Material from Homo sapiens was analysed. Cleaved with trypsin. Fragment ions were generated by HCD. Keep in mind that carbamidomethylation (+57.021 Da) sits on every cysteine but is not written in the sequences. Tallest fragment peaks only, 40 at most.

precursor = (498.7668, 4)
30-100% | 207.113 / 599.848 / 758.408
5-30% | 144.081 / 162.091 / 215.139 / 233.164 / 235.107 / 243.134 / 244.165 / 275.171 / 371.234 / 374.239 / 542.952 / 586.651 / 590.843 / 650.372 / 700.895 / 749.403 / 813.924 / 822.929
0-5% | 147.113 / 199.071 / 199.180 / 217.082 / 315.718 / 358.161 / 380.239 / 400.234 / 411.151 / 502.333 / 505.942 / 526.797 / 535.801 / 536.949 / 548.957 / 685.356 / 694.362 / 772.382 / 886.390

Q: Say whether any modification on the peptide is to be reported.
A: No, none.

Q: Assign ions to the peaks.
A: y1 at 147.113, y3 at 275.171, y4 at 374.239, y5 at 502.333, y6++ at 315.718, y7++ at 380.239, y11++ at 599.848, y11+++ at 400.234, y12++ at 650.372, y13++ at 700.895, y14++ at 758.408, y14+++ at 505.942, y15++ at 822.929, y15+++ at 548.957, y16+++ at 586.651, b2 at 235.107, y7-H2O++ at 371.234, y11-H2O++ at 590.843, y14-H2O++ at 749.403, y15-H2O++ at 813.924, a2 at 207.113, internal DT-H2O at 199.071, internal LE-CO at 215.139, internal DT at 217.082, internal LE at 243.134, internal LED at 358.161

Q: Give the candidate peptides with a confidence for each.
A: SFLEDTTPARDEKKVGAK [99%]

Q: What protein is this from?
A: Rab-like protein 6 (RABL6, Q3YEC7), residues 402 to 419.

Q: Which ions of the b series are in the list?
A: b2.